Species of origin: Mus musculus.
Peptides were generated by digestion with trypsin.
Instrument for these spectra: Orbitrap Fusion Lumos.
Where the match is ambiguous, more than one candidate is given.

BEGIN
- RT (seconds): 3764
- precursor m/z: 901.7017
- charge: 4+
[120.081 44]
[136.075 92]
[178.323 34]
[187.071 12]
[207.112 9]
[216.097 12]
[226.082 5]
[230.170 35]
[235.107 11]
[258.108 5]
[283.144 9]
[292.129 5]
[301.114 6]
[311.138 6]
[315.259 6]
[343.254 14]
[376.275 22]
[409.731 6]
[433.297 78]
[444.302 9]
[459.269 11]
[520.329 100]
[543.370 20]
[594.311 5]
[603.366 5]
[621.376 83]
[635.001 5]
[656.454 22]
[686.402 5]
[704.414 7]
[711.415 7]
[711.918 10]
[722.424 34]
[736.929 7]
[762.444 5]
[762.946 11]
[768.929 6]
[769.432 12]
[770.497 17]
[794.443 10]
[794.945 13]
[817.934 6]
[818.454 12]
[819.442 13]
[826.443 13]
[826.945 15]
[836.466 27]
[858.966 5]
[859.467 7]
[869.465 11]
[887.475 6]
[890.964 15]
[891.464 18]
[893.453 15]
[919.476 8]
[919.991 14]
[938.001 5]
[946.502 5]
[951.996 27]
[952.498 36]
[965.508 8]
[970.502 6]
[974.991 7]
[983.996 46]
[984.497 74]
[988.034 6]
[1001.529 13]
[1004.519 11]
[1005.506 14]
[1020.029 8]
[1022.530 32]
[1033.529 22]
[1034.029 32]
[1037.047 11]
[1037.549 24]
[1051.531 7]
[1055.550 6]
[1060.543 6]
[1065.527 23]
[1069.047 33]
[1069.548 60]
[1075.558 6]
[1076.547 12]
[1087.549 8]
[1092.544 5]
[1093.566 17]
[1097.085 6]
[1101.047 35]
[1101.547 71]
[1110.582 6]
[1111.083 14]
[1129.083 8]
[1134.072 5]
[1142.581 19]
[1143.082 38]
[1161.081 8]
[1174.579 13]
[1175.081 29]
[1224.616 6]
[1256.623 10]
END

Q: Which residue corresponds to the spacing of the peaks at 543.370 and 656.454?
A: The gap comes to 113.084. The residue that fits is leucine or isoleucine (L/I), residue mass 113.084.

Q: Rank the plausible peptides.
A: {"(tmt)-LTVLNM(ox)M(ox)K(tmt)DDEGEYAFYAGENTTSGK(tmt)": "99%"}

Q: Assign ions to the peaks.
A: 120.081 is imm F | 136.075 is imm Y | 187.071 is internal EG | 207.112 is internal YA-CO | 216.097 is internal NT | 230.170 is cleaved tag | 235.107 is internal YA | 258.108 is internal AGE | 283.144 is internal FY-CO | 292.129 is internal YAG | 301.114 is internal GEN | 311.138 is internal FY | 315.259 is a1+ | 343.254 is b1+ | 376.275 is y1+ | 409.731 is y6-H2O++ | 433.297 is y2+ | 444.302 is b2+ | 520.329 is y3+ | 543.370 is b3+ | 603.366 is y4-H2O+ | 621.376 is y4+ | 656.454 is b4+ | 704.414 is y5-H2O+ | 711.415 is b8++ | 711.918 is b8++ isotope | 722.424 is y5+ | 768.929 is b9++ | 769.432 is b9++ isotope | 770.497 is b5+ | 817.934 is b10-NH3++ | 818.454 is y6-H2O+ | 819.442 is y6-NH3+ | 826.443 is b10++ | 826.945 is b10++ isotope | 836.466 is y6+ | 890.964 is b11++ | 891.464 is b11++ isotope | 919.476 is b12++ | 965.508 is y7+ | 974.991 is b13-H2O++ | 983.996 is b13++ | 984.497 is b13++ isotope | 1004.519 is y8-H2O+ | 1005.506 is y8-NH3+ | 1022.530 is y8+ | 1065.527 is b14++ | 1075.558 is y9-H2O+ | 1076.547 is y9-NH3+ | 1093.566 is y9+ | 1101.047 is b15++ | 1101.547 is b15++ isotope | 1174.579 is b16++ | 1175.081 is b16++ isotope | 1256.623 is y10+

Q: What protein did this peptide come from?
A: Titin (Ttn, A2ASS6), residues 2595 to 2620.

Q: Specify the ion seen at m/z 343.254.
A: m/z 343.254 is due to b1+, that is, the first residue (L), charge 1+.